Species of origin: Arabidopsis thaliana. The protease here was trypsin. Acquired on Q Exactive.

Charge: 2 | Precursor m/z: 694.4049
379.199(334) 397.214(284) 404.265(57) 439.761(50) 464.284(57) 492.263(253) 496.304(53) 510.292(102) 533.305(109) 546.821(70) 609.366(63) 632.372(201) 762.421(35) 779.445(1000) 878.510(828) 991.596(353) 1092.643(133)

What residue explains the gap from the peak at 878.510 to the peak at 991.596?
They sit 113.086 apart, and that matches leucine or isoleucine (L/I) (residue mass 113.084).

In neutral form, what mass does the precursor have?
A neutral mass of 1386.795 Da follows from (m/z − 1.00728) × 2.

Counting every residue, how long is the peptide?
The peptide is 12 residues long.

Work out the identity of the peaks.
{"y6": 779.445, "y7": 878.510, "y8": 991.596, "b4-H2O": 379.199, "b4": 397.214, "y5": 632.372, "y9": 1092.643, "y4": 533.305, "b5": 510.292, "y9++": 546.821, "b6": 609.366, "y3": 404.265, "y8++": 496.304, "y7++": 439.761, "y6-NH3": 762.421}

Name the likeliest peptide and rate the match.
(-17.03)-QALTLVFVETKR
Certainty: high

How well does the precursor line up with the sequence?
The calculated m/z is 694.4008, so the error is +5.9 ppm.

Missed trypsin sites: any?
Missed after K11; count 1.